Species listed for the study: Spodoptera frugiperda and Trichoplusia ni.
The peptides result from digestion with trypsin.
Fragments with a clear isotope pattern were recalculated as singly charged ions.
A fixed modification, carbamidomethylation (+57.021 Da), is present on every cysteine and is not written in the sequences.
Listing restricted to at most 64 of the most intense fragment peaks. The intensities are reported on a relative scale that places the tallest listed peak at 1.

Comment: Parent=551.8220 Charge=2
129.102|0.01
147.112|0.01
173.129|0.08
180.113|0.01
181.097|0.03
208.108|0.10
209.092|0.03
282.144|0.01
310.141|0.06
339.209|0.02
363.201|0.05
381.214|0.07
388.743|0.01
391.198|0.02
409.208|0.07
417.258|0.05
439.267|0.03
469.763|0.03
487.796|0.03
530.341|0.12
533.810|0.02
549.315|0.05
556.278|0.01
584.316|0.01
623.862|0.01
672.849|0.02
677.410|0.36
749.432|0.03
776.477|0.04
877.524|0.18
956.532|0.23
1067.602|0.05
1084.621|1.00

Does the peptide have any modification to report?
No, none to report.

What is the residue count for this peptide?
Residue count: 9.

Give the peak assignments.
y1 +K 147.112
y3 +NR 417.258
y4 +L 530.341
y5 +F 677.410
y5²⁺ 339.209
y6 +V 776.477
y6²⁺ 388.743
y7 +T 877.524
y7²⁺ 439.267
y8²⁺ +P 487.796
b8 956.532
y1-H2O 129.102
b2-H2O 208.108
b2-NH3 209.092
b3-NH3 310.141
b4-NH3 409.208
b5-NH3 556.278
b8-H2O²⁺ 469.763

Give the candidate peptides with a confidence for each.
QPTVFLNRK - confident

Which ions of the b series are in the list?
b8.